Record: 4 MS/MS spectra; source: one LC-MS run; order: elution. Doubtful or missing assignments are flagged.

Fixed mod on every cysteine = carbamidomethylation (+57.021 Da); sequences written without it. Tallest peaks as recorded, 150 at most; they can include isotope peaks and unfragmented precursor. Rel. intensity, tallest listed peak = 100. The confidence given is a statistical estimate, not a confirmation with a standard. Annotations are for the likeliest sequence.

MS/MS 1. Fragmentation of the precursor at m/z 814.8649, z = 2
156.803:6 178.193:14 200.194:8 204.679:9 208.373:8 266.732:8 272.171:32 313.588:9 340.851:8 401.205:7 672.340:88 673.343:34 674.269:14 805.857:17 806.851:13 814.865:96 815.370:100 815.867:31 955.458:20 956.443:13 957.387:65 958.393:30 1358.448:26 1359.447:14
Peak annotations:
672.340,y6
673.343,y6 13C
674.269,b6
805.857,prec-H2O²⁺
814.865,prec²⁺
815.370,prec²⁺ 13C
815.867,prec²⁺ 13C2
955.458,y9
957.387,b9
958.393,b9 13C
ID: EEGSRDPADPSQQGR
Chance of being right: 60%

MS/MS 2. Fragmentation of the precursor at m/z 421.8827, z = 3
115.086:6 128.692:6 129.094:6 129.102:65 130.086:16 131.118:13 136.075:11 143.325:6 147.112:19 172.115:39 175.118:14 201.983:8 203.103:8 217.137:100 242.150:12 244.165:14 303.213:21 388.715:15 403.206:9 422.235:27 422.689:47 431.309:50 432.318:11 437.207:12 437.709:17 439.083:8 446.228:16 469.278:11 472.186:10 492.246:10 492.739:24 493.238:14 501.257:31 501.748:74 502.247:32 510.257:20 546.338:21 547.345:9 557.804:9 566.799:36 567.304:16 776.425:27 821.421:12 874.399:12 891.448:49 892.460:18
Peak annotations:
129.102,y1-H2O
130.086,y1-NH3
147.112,y1
217.137,a2
242.150,int(LQ)
303.213,y2
388.715,y6²⁺
431.309,y3
446.228,y7²⁺
501.257,y8-H2O²⁺
501.748,y8-NH3²⁺
502.247,y8-NH3²⁺ 13C
510.257,y8²⁺
546.338,y4
547.345,y4 13C
566.799,y9²⁺
567.304,y9²⁺ 13C
776.425,y6
891.448,y7
892.460,y7 13C
ID: MLQDTEDKRK
Chance of being right: 99%
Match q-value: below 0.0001

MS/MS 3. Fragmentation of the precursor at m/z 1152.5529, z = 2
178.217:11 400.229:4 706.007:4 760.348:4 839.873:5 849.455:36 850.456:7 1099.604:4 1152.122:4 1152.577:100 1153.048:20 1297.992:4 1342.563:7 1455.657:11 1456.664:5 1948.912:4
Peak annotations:
400.229,y4
849.455,y9
850.456,y9 13C
1099.604,y11
1342.563,b13
1455.657,b14
1456.664,b14 13C
ID: SCSVTDAVAEQGHLPPPSAPAGR
Chance of being right: 60%

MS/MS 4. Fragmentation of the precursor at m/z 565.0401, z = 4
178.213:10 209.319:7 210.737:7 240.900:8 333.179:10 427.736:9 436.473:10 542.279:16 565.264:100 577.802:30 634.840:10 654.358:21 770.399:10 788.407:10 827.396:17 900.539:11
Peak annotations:
333.179,y3
542.279,y10²⁺
577.802,y11²⁺
654.358,y6
827.396,b8
ID: FEHSLGVGYLAGCLVHALGEK
Chance of being right: 90%
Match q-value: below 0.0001

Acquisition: Organism(s): Homo sapiens. Recorded for this sample: material: retinal pigment epithelium, organelle-enriched fraction; clinical group: no AMD (Minnesota Grading System stage 1). enzyme=trypsin. Instrument of acquisition: Orbitrap Fusion Lumos.